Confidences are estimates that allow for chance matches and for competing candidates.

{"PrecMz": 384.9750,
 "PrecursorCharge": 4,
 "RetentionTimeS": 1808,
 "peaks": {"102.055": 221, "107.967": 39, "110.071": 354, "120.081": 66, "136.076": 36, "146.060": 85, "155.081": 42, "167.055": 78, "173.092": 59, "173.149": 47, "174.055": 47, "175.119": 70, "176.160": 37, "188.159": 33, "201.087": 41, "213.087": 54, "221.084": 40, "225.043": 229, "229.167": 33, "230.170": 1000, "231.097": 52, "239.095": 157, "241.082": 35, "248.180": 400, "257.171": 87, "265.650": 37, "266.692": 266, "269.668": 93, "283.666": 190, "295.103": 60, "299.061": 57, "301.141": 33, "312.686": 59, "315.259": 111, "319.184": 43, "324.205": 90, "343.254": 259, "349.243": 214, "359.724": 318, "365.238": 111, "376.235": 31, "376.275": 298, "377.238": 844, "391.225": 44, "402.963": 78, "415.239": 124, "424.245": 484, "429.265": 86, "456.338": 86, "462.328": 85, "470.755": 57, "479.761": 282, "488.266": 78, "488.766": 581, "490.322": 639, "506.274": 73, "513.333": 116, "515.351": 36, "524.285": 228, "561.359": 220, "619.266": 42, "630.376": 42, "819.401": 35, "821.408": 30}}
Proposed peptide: [+229.1629]-FLAEEADRK[+229.1629] [99%]
Chemical formula: C63[13C]8H115N15[15N]2O20
Intensity explained: 62%
Bond coverage: 8 of 8
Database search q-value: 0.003
Source protein: Tropomyosin (A4URH3)
Stretches of unproven order: none
Marked peaks:
* 102.06 = imm. E
* 120.08 = imm. F
* 173.09 = internal-AE-CO
* 201.09 = internal-AE
* 230.17 = whole tag
* 266.69 = y2 2+
* 324.21 = y3 2+
* 349.24 = a1
* 359.72 = y4 2+
* 376.28 = y1
* 377.24 = b1
* 415.24 = y5-H2O 2+
* 424.25 = y5 2+
* 462.33 = a2
* 479.76 = y6-H2O 2+
* 488.77 = y6 2+
* 490.32 = b2
* 515.35 = y2-NH3
* 524.29 = y7 2+
* 561.36 = b3
* 630.38 = y3-NH3

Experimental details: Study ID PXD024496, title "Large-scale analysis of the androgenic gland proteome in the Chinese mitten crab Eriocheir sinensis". The sample comes from Eriocheir sinensis. Sample details: material: androgenic gland. Digestion of the proteins employed trypsin. Fragment spectra were generated by HCD and measured on Q Exactive HF.